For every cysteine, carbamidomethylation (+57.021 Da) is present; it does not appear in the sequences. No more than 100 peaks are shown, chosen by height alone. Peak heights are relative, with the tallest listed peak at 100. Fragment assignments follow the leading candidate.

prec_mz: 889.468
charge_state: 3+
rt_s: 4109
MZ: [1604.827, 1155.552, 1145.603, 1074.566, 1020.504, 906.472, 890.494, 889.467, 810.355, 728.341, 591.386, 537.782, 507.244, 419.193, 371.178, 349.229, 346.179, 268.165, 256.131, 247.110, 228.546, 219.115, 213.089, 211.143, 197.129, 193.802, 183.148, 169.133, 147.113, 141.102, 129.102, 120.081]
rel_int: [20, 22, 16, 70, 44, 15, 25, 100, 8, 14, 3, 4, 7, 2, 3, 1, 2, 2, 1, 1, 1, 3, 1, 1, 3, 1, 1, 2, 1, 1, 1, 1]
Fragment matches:
129.10	y1-H2O
147.11	y1
169.13	PV-CO internal
197.13	PV internal
268.17	APV internal
537.78	y10++
889.47	p+++
906.47	y8
1074.57	y10
1145.60	y11
1155.55	b13
Assignment: ELGLDNSAAAAAAPVVAAPASETELLSK, low
Measured neutral mass: 2665.382 Da

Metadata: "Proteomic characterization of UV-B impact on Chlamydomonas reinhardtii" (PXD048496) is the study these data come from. The sample derives from Chlamydomonas reinhardtii. Conditions of this sample: material: cells, membrane-enriched pellet; treatment: control (UV-B blocked); time: 16 h; medium: High Salt Medium. The peptides come from proteins digested with trypsin. The instrument in this experiment was Q Exactive HF.